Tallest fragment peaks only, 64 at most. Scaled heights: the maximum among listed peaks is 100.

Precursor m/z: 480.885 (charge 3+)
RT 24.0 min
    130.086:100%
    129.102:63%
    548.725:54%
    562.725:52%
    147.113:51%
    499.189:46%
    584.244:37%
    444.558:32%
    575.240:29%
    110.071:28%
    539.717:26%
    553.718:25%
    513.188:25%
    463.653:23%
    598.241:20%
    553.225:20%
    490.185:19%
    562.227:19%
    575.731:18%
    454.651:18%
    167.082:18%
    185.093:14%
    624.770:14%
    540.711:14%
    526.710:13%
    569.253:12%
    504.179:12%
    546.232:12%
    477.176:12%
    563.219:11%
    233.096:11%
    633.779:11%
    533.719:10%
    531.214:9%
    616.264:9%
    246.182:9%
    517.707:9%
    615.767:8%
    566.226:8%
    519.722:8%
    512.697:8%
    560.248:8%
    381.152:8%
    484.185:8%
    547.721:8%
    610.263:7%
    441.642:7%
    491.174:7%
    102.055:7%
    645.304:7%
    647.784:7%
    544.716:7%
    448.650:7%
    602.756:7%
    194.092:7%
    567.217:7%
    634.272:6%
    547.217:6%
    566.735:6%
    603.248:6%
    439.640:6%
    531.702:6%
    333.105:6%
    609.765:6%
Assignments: 147.113 y1, 246.182 y2, 333.105 b5++, 463.653 b8++, 513.188 b9++, 562.725 b10++, 598.241 b11++, 129.102 y1-H2O, 130.086 y1-NH3, 454.651 b8-H2O++, 504.179 b9-H2O++, 553.718 b10-H2O++, 110.071 H immonium
Suggested sequence: EMQTHSSSVVAVK with a calcium ion in place of two protons (+37.947 Da) (unlocalised) - 90%

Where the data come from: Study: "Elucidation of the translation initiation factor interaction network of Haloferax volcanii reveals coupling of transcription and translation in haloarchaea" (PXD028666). The sample originates from Haloferax volcanii. The sample: material: cytoplasmic extract, nickel affinity eluate; extract: His6-tag co-affinity isolation, tryptic digest. Peptides were produced with trypsin as the protease. MS/MS on LTQ Orbitrap Velos, fragmentation by HCD.